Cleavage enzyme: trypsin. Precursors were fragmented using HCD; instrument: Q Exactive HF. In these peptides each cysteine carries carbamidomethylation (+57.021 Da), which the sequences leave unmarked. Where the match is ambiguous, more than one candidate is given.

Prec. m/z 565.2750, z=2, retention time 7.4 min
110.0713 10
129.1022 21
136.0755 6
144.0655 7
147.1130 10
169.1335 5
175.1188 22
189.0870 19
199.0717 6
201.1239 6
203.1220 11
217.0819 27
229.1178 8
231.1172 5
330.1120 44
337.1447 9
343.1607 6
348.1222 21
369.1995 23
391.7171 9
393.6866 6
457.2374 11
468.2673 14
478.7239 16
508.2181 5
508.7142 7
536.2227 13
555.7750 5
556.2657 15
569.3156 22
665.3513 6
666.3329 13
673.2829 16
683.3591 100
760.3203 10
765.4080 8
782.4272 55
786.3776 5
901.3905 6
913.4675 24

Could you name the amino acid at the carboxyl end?
R (arginine).

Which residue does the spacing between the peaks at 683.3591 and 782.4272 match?
The spacing of 99.0681 matches valine (V), whose residue mass is 99.0684.

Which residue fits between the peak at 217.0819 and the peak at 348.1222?
The gap amounts to 131.0403; the matching residue is methionine (M) at residue mass 131.0405.

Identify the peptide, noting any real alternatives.
DTMVNTVGHR
Conf.: firm

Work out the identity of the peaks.
683.3591 is y6; 782.4272 is y7; 330.1120 is b3-H2O; 217.0819 is b2; 913.4675 is y8; 369.1995 is y3; 175.1188 is y1; 569.3156 is y5; 348.1222 is b3; 189.0870 is a2; 556.2657 is parent-H2O 2+; 468.2673 is y4; 666.3329 is y6-NH3; 457.2374 is y8 2+; 203.1220 is int(MV-CO); 110.0713 is Imm-H; 391.7171 is y7 2+; 201.1239 is int(TV); 199.0717 is b2-H2O; 665.3513 is y6-H2O; 231.1172 is int(MV)